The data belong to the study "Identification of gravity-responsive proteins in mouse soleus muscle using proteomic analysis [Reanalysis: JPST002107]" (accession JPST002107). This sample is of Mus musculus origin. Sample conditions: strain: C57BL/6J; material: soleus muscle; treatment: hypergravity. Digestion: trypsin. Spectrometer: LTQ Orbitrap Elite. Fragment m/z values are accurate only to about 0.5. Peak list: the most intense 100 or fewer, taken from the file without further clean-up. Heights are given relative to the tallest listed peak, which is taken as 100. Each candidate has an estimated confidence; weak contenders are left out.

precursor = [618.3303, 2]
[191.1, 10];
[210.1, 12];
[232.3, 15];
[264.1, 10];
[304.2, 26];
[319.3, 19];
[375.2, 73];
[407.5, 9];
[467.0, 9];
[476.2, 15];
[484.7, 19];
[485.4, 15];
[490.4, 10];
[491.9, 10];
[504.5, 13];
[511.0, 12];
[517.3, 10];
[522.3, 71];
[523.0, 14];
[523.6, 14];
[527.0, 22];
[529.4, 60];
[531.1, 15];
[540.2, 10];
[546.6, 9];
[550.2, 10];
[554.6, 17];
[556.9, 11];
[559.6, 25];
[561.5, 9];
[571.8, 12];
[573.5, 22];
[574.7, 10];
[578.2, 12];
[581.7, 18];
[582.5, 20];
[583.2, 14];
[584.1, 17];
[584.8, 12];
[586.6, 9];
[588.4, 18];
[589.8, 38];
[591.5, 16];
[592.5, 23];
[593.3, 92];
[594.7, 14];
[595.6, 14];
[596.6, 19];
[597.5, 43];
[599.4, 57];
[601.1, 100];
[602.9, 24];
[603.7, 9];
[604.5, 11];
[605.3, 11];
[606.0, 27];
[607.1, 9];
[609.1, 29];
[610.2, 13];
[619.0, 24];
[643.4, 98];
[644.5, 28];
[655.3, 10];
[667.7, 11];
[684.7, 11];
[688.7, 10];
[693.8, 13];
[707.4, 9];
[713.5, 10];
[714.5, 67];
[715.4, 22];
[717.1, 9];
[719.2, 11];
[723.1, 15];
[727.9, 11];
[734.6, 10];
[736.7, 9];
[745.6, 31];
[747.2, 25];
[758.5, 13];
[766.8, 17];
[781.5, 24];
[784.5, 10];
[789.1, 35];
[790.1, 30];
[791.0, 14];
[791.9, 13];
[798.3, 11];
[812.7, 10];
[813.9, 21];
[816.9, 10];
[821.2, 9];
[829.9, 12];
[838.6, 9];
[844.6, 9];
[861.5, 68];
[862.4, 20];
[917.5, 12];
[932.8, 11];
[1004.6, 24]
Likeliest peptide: (carb)-FLAFANPLSGR (90%)
Elemental formula: C57H86N16O15; Calculated monoisotopic mass: 1234.6459 Da; Bond coverage: 8 of 10; Order not fixed by the main ion series: P7-L8, G10-R11
What each peak is: 191.1 = b1 | 232.3 = y2 | 304.2 = b2 | 319.3 = y3 | 375.2 = b3 | 467.0 = y9^2 | 522.3 = b4 | 529.4 = y5 | 593.3 = b5 | 643.4 = y6 | 644.5 = y6 13C | 707.4 = b6 | 714.5 = y7 | 715.4 = y7 13C | 861.5 = y8 | 862.4 = y8 13C | 917.5 = b8 | 1004.6 = b9